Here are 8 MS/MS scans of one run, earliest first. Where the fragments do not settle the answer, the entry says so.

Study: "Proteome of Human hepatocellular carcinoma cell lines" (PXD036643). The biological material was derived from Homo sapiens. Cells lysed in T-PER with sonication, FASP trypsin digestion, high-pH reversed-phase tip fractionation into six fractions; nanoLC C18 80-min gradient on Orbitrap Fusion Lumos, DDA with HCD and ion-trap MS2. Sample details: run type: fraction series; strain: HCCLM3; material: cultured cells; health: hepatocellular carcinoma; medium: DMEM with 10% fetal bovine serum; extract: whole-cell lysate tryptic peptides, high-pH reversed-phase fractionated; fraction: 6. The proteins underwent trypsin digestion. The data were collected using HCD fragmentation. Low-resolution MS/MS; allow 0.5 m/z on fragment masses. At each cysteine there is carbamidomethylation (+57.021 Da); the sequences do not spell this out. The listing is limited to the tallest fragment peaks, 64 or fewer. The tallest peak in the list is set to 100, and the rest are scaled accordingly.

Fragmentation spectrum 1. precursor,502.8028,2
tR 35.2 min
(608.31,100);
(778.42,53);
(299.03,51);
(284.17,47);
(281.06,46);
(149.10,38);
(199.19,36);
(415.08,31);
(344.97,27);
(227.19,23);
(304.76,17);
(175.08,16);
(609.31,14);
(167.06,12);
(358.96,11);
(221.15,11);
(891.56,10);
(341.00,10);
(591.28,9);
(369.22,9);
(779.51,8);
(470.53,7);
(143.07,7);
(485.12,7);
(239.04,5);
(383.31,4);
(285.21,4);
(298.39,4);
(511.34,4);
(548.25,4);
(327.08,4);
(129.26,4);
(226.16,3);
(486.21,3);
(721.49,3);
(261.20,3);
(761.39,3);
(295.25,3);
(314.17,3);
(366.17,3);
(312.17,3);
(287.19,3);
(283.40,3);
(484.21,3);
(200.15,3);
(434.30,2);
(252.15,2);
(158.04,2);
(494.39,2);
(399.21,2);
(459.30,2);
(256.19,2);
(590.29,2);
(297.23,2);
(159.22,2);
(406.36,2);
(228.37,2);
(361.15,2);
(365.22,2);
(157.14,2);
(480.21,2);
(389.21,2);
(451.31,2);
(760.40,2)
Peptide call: ILGIPQAHR
Posterior probability: 0.99
PTMs: none
Monoisotopic mass: 1003.5927 Da
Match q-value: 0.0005
Protein's organism: Homo sapiens
Residues whose order the peaks leave open: none
Ion assignments: 157.14 (y1-H2O), 158.04 (y1-NH3), 175.08 (y1), 199.19 (a2), 227.19 (b2), 284.17 (b3), 304.76 (y5(2+)), 312.17 (y2), 365.22 (y3-H2O), 366.17 (y3-NH3), 369.22 (a4), 383.31 (y3), 511.34 (y4), 590.29 (y5-H2O), 591.28 (y5-NH3), 608.31 (y5), 609.31 (y5+i), 721.49 (y6), 761.39 (y7-NH3), 778.42 (y7), 779.51 (y7+i), 891.56 (y8)

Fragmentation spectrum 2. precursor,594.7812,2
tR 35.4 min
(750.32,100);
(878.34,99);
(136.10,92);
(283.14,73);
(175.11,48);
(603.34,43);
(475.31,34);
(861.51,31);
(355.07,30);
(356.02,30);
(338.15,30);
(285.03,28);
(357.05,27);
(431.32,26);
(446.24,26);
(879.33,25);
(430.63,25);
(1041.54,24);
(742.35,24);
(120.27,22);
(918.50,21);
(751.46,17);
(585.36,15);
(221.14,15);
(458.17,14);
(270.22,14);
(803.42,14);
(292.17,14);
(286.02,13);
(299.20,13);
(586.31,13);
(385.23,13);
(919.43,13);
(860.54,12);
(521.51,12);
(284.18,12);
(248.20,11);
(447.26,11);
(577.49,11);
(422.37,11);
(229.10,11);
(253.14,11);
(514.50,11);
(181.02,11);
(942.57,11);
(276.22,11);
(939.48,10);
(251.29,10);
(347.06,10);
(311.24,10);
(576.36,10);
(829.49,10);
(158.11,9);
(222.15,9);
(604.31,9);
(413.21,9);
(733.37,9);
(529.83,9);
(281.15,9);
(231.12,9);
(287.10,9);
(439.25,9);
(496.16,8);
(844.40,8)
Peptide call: FYQFQHYR
Posterior probability: 0.99
PTMs: none
Monoisotopic mass: 1187.5512 Da
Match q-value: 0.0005
Protein's organism: Homo sapiens
Residues whose order the peaks leave open: none
Ion assignments: 136.10 (Imm-Y), 158.11 (y1-NH3), 175.11 (y1), 283.14 (a2), 311.24 (b2), 338.15 (y2), 439.25 (b3), 458.17 (y3-NH3), 475.31 (y3), 521.51 (y7(2+)), 603.34 (y4), 604.31 (y4+i), 733.37 (y5-NH3), 750.32 (y5), 751.46 (y5+i), 878.34 (y6), 879.33 (y6+i), 1041.54 (y7)

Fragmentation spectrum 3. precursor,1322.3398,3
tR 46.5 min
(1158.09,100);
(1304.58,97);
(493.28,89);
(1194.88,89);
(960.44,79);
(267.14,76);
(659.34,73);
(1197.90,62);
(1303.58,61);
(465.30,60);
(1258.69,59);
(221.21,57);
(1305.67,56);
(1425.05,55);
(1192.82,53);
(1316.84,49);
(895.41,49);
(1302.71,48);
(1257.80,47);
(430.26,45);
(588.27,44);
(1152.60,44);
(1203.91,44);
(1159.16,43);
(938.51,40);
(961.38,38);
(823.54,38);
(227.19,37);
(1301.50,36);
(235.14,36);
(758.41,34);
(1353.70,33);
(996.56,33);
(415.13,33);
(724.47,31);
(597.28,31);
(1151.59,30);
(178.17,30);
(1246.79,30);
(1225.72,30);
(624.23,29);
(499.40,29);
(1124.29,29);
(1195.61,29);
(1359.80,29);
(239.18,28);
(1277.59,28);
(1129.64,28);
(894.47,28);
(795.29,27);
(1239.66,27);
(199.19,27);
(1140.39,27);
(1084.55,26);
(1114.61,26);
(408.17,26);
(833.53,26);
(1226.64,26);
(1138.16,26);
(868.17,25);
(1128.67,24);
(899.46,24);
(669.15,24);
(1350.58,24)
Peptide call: LIEHPSSSHQMLSEIRPQAIEQVQTQTHVASAPASR as its M+1 isotope
Posterior probability: 0.98
PTMs: none
Monoisotopic mass: 3963.0021 Da
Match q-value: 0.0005
Protein's organism: Homo sapiens
Residues whose order the peaks leave open: P5-Q10, R16-E21, Q22-V23, T25-Q26, S31-A32, P33-R36
Ion assignments: 199.19 (a2), 227.19 (b2), 430.26 (y4), 493.28 (b4), 588.27 (y6), 624.23 (b11(2+)), 659.34 (y7), 724.47 (b13(2+)), 758.41 (y8), 895.41 (y9), 996.56 (y10), 1138.16 (y21(2+)), 1158.09 (y32(3+)), 1192.82 (b21(2+)), 1194.88 (y22(2+)), 1203.91 (y33(3+)), 1225.72 (y12), 1226.64 (y12+i), 1246.79 (y34(3+)), 1302.71 (y24(2+)), 1353.70 (y13), 1425.05 (y26(2+))

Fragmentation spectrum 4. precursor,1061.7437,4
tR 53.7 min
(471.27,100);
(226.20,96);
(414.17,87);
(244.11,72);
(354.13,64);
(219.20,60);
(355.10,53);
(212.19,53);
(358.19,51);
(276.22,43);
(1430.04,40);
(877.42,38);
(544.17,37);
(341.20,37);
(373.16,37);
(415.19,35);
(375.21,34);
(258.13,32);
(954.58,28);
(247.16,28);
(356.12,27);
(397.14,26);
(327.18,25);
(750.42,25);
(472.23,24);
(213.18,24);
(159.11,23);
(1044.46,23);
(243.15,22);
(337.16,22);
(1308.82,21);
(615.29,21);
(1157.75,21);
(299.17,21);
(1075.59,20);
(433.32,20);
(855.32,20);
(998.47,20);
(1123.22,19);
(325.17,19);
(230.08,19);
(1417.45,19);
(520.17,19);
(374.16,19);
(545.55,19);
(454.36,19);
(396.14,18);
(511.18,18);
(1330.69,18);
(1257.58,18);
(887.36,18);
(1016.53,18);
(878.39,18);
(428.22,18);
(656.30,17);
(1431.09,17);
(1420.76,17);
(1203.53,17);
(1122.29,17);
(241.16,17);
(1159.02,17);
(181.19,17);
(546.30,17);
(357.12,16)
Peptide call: VFQEDPNSDPQQPTFSLTAHLHQAHSQDVNCVAWNPK as its M+1 isotope
Posterior probability: 0.70
Close rivals: VFQEDPNSDPQQPTFSLTAHLHQAHSQDVN[Deamidated]CVAWNPK, probability 0.05
Ion assignments for the leading candidate: 159.11 (Imm-W), 219.20 (a2), 226.20 (y2-H2O), 244.11 (y2), 247.16 (b2), 341.20 (y3-NH3), 358.19 (y3), 375.21 (b3), 544.17 (y4), 615.29 (y5), 877.42 (y15(2+)), 1016.53 (b18(2+)), 1257.58 (b11 or y22(2+)), 1330.69 (y11 or y23(2+)), 1420.76 (y25-H2O(2+)), 1430.04 (y25(2+))

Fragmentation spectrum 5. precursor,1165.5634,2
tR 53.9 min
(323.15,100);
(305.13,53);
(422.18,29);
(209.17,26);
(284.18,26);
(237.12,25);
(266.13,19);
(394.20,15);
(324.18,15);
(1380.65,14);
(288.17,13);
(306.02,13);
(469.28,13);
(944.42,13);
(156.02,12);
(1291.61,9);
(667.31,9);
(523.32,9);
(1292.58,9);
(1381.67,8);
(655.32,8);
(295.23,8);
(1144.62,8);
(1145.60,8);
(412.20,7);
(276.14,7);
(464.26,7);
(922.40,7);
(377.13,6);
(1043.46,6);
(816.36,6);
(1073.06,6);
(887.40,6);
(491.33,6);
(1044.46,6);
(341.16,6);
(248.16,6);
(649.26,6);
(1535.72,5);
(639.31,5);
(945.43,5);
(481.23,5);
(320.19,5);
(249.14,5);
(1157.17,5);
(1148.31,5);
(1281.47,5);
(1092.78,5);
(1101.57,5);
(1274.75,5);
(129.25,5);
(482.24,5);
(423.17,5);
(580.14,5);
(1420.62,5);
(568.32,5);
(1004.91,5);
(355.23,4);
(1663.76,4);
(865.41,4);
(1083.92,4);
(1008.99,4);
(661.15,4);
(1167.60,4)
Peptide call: GQHVTGSPFQFTVGPLGEGGAHK + a sodium ion in place of a proton (+21.982 Da) (site open)
Posterior probability: 0.90
Protein's organism: Homo sapiens
Ion assignments: 129.25 (y1-H2O), 266.13 (y2-H2O), 284.18 (y2), 295.23 (a3), 305.13 (b3-H2O), 323.15 (b3), 355.23 (y3), 394.20 (a4 or y4-H2O), 412.20 (y4), 422.18 (b4), 423.17 (b4+i), 469.28 (y5), 523.32 (b5), 580.14 (b6), 639.31 (a7), 649.26 (b7-H2O), 667.31 (b7), 887.40 (y9), 944.42 (y10), 945.43 (y10+i), 1043.46 (y11), 1073.06 (y21(2+)), 1144.62 (y12), 1291.61 (y13), 1292.58 (y13+i), 1663.76 (y16)

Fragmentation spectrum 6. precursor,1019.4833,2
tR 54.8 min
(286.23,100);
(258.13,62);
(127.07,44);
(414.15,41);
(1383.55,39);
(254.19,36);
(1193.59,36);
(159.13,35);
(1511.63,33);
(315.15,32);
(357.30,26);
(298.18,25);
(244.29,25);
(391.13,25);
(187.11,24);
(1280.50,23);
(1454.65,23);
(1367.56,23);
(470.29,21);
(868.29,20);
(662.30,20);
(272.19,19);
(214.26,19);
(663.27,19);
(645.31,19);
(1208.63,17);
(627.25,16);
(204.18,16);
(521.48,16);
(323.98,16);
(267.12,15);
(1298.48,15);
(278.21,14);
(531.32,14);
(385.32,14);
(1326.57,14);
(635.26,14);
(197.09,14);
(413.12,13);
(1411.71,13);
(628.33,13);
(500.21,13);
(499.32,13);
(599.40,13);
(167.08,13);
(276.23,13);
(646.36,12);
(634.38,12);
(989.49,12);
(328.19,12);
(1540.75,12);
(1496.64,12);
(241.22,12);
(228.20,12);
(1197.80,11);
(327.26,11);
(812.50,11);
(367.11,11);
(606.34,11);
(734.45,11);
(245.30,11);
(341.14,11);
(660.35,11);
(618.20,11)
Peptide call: VWQLGSSSPNFTLEGHEK, carrying a sodium ion in place of a proton (+21.982 Da) at an undetermined site
Posterior probability: 0.90
Protein's organism: Homo sapiens
Ion assignments: 159.13 (Imm-W), 258.13 (a2), 276.23 (y2), 286.23 (b2), 413.12 (y3), 414.15 (b3), 470.29 (y4), 499.32 (a4), 734.45 (y6), 1193.59 (y10), 1280.50 (y11), 1367.56 (y12), 1454.65 (y13), 1511.63 (y14), 1540.75 (a14)

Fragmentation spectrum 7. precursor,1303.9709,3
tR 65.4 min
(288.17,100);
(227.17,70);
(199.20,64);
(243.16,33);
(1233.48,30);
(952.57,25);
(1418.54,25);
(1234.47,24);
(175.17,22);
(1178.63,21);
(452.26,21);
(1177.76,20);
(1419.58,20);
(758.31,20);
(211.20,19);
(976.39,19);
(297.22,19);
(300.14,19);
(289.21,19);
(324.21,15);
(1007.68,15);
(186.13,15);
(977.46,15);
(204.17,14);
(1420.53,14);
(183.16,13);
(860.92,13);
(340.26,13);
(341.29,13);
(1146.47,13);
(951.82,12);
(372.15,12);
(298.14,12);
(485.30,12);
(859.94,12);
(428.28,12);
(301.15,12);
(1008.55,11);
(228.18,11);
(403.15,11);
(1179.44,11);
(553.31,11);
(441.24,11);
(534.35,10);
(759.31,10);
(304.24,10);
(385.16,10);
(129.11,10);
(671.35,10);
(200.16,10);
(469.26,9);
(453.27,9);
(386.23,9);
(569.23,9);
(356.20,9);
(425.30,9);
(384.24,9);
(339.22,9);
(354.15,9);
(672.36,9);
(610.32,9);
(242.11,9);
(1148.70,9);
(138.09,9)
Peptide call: LLLEGQGESGGGSLGAQPLLQPSHYGQSGISMSHMDLR as its M+2 isotope
Posterior probability: 0.90
PTMs: none
Monoisotopic mass: 3906.8993 Da
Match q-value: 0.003
Protein's organism: Homo sapiens
Residues whose order the peaks leave open: G5-Q17, P18-S23, H24-Y25, G26-Q27, G29-I30, S31-M32
Ion assignments: 175.17 (y1), 199.20 (a2), 227.17 (b2), 288.17 (y2), 340.26 (b3), 385.16 (y3-H2O), 403.15 (y3), 441.24 (a4), 469.26 (b4), 534.35 (y4), 671.35 (y5), 758.31 (y6), 759.31 (y6+i), 859.94 (y15(2+)), 976.39 (y8), 977.46 (y8+i), 1146.47 (y10), 1177.76 (y21(2+)), 1233.48 (y11), 1234.47 (y11+i), 1418.54 (y13), 1419.58 (y13+i)

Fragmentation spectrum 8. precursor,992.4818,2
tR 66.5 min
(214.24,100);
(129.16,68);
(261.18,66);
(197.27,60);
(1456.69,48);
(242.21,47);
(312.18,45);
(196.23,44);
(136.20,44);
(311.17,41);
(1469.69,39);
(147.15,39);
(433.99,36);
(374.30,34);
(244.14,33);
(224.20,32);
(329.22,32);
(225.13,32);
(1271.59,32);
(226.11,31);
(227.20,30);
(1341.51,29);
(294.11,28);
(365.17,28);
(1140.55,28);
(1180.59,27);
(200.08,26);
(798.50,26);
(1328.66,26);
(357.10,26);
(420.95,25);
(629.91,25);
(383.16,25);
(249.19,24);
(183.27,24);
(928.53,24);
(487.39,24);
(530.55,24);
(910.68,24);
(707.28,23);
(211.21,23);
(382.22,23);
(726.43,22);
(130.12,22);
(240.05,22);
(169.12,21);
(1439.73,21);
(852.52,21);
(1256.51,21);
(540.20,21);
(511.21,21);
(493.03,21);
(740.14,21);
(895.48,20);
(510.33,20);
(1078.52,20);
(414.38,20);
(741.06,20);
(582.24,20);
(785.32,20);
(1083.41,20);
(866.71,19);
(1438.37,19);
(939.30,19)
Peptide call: QLSAQGQMTQLCELINK, carrying a sodium ion in place of a proton (+21.982 Da) at an undetermined site
Posterior probability: 0.90
Protein's organism: Homo sapiens
Ion assignments: 129.16 (y1-H2O), 147.15 (y1), 214.24 (a2), 224.20 (b2-H2O), 242.21 (b2), 244.14 (y2-NH3), 261.18 (y2), 311.17 (b3-H2O), 312.18 (b3-NH3), 329.22 (b3), 374.30 (y3), 382.22 (b4-H2O), 383.16 (b4-NH3), 487.39 (y4), 510.33 (b5-H2O), 511.21 (b5-NH3), 798.50 (y6), 928.53 (y16(2+) or b9-NH3), 1140.55 (y9), 1271.59 (y10), 1328.66 (b12-H2O), 1439.73 (y12-NH3), 1456.69 (y12)